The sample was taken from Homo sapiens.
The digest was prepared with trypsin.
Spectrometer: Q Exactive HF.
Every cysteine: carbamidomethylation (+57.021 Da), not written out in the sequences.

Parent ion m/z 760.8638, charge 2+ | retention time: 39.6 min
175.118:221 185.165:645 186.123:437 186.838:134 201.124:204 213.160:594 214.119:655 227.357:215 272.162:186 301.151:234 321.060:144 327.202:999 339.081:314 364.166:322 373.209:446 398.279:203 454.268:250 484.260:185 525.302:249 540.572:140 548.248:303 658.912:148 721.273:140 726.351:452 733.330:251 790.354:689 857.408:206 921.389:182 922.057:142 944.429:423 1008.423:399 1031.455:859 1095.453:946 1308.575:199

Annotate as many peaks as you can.
y1 +R (175.118), y4 +PM[+15.9949]E (548.248), y7 +GGA (733.330), y8 +G (790.354), y9 +M (921.389), y10 +S (1008.423), y11 +S (1095.453), y13 +NV (1308.575), b2 +LV (213.160), b3 +N (327.202), y8-CH4SO (726.351), y10-CH4SO (944.429), y11-CH4SO (1031.455), a2 (185.165), int. VN-CO (186.123), int. VN (214.119), int. NVS (301.151)

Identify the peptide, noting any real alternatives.
LVNVSSMGGGAPM[+15.9949]ER (near certain)

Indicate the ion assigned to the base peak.
At m/z 327.202: b3, corresponding to the first 3 residues (LVN), charge 1+.

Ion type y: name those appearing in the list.
y1, y4, y7, y8, y9, y10, y11 and y13.

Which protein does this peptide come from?
17-beta-hydroxysteroid dehydrogenase type 2 (HSD17B2, P37059), residues 214 to 228.

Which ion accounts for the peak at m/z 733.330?
The identity of the m/z 733.330 peak is y7: the last 7 residues (GGAPMER), charge 1+.